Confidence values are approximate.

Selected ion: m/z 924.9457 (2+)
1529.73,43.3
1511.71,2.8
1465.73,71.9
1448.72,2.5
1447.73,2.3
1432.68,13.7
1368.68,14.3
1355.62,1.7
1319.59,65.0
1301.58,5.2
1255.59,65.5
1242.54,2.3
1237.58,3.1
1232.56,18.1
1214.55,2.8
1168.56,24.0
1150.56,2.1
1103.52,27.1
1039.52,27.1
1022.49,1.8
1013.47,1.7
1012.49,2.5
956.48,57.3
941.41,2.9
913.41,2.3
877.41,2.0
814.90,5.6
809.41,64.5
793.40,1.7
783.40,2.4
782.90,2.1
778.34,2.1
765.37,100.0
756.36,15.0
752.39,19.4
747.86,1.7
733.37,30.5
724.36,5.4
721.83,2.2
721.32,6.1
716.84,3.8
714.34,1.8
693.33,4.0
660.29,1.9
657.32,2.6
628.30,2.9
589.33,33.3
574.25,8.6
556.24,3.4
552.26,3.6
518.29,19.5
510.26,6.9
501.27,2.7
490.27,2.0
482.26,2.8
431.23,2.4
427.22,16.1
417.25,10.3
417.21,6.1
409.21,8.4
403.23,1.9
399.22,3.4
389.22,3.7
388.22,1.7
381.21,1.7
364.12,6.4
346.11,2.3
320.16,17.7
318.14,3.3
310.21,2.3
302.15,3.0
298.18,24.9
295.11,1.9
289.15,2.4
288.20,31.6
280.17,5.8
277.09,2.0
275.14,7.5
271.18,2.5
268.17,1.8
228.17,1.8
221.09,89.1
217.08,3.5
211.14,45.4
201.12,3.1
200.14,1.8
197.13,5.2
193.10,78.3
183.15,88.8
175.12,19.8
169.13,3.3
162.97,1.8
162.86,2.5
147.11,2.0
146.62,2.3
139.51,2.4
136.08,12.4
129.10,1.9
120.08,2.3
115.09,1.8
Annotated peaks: 175.12 [y1]; 288.20 [y2]; 417.25 [y3]; 518.29 [y4]; 589.33 [y5]; 752.39 [y6]; 809.41 [y7]; 956.48 [y8]; 1103.52 [y9]; 552.26 [y9^2+]; 1232.56 [y10]; 1319.59 [y11]; 660.29 [y11^2+]; 1432.68 [y12]; 716.84 [y12^2+]; 1529.73 [y13]; 765.37 [y13^2+]; 814.90 [y14^2+]; 221.09 [b2]; 320.16 [b3]; 417.21 [b4]; 271.18 [y2-NH3]; 501.27 [y4-NH3]; 1039.52 [y9-CH4SO]; 1168.56 [y10-CH4SO]; 1214.55 [y10-H2O]; 1255.59 [y11-CH4SO]; 1301.58 [y11-H2O]; 628.30 [y11-CH4SO^2+]; 1368.68 [y12-CH4SO]; 1465.73 [y13-CH4SO]; 1511.71 [y13-H2O]; 733.37 [y13-CH4SO^2+]; 756.36 [y13-H2O^2+]; 782.90 [y14-CH4SO^2+]; 302.15 [b3-H2O]; 193.10 [a2]; 389.22 [a4]; 169.13 [internal-VP-CO]; 183.15 [internal-PL-CO]; 197.13 [internal-VP]; 201.12 [internal-LS]; 211.14 [internal-PL]; 217.08 [internal-SE]; 277.09 [internal-EM[Oxidation]]; 280.17 [internal-PLS-H2O]; 295.11 [internal-M[Oxidation]F]; 298.18 [internal-PLS]; 310.21 [internal-VPL]; 346.11 [internal-SEM[Oxidation]-H2O]; 364.12 [internal-SEM[Oxidation]]; 427.22 [internal-PLSE]; 574.25 [internal-PLSEM[Oxidation]]; 721.32 [internal-PLSEM[Oxidation]F]; 120.08 [imm(F)]; 136.08 [imm(Y)]; 783.40 [y14-CH4SO^2+ iso1]
Best hit: GYVPLSEM[Oxidation]FGYATELR [almost certain, 99%]
Modified residues: oxidation on M8
Matched intensity: 91%
Protein: Elongation factor G (fusA, A0A857DG05)
Precursor neutral mass: 1847.877 Da
Order not shown by the fragments: G1-Y2

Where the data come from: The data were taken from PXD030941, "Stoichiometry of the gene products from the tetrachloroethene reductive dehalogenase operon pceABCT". Organism of origin: Dehalobacter restrictus. Proteolytic enzyme: trypsin. The instrument in this experiment was Orbitrap Exploris 480; ions were fragmented by HCD.